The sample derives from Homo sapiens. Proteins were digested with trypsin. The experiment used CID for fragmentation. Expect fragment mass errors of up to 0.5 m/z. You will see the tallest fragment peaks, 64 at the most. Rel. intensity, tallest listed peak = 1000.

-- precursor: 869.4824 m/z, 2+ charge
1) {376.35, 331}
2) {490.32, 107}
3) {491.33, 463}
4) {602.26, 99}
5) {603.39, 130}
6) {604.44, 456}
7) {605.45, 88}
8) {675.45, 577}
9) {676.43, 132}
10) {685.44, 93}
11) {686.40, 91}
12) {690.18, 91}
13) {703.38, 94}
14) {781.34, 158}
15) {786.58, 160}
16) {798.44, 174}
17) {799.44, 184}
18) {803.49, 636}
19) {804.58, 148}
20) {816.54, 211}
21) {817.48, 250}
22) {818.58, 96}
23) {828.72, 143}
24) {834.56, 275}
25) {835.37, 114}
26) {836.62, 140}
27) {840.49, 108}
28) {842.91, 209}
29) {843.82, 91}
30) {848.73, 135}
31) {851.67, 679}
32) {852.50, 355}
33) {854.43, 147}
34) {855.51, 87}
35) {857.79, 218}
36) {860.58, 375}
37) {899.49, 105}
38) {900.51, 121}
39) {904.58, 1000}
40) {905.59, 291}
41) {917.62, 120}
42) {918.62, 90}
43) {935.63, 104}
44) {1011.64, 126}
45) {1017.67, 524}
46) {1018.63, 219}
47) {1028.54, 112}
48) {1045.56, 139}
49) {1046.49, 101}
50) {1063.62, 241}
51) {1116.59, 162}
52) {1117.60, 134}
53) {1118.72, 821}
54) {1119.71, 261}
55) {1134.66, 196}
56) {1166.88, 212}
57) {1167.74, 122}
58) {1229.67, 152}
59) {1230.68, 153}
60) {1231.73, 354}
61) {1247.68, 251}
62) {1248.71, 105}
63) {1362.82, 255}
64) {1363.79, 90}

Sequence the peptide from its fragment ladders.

Neutral precursor mass: 1736.950 Da, from m/z 869.4824 at charge 2+.

y series, reading in from the C-terminus, initial value water plus a proton (19.018):
y1 376.35: +357.33 = K(+229.16)
y2 491.33: +114.98 = D
y3 604.44: +113.11 = L/I
y4 675.45: +71.01 = A
y5 803.49: +128.04 = Q
y6 904.58: +101.09 = T
y7 1017.67: +113.09 = L/I
y8 1118.72: +101.05 = T
y9 1231.73: +113.01 = L/I
The whole peptide (MH+) lies 506.23 above the last y ion, matching a gap, left open

b series | from N-terminus | start H+ (1.007):
b? 834.56: +833.55 = a gap, left open
b? 935.63: +101.07 = T
b? 1063.62: +127.99 = Q
b? 1134.66: +71.04 = A
b? 1247.68: +113.02 = L/I
b? 1362.82: +115.14 = D
(MH+ - H2O) less the final b ion: 357.13 = K(+229.16)

These singly charged ions give only part of the sequence: <gap 506.23>LTLTQALDK(+229.16). Read L as L or I.

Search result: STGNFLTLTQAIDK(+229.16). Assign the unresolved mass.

The gap of 506.23 is STGNF, calculated 506.213.
Peptide mass: 1736.951 Da (calculated).

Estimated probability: 0.99
Marked peaks:
376.35	y1+ +K(+229.16)
491.33	y2+ +D
604.44	y3+ +I
675.45	y4+ +A
803.49	y5+ +Q
904.58	y6+ +T
1017.67	y7+ +L
1118.72	y8+ +T
1231.73	y9+ +L
690.18	y10++ +F
834.56	b8+
935.63	b9+ +T
1063.62	b10+ +Q
1134.66	b11+ +A
1247.68	b12+ +I
1362.82	b13+ +D
490.32	b5-NH3+
602.26	b6-H2O+
603.39	b6-NH3+
703.38	b7-H2O+
816.54	b8-H2O+
817.48	b8-NH3+
1045.56	b10-H2O+
1116.59	b11-H2O+
1229.67	b12-H2O+
1230.68	b12-NH3+
860.58	p-H2O++
605.45	y3+ iso1
676.43	y4+ iso1
804.58	y5+ iso1
818.58	b8-NH3+ iso1
835.37	b8+ iso1
905.59	y6+ iso1
1018.63	y7+ iso1
1046.49	b10-H2O+ iso1
1119.71	y8+ iso1
1248.71	b12+ iso1
1363.79	b13+ iso1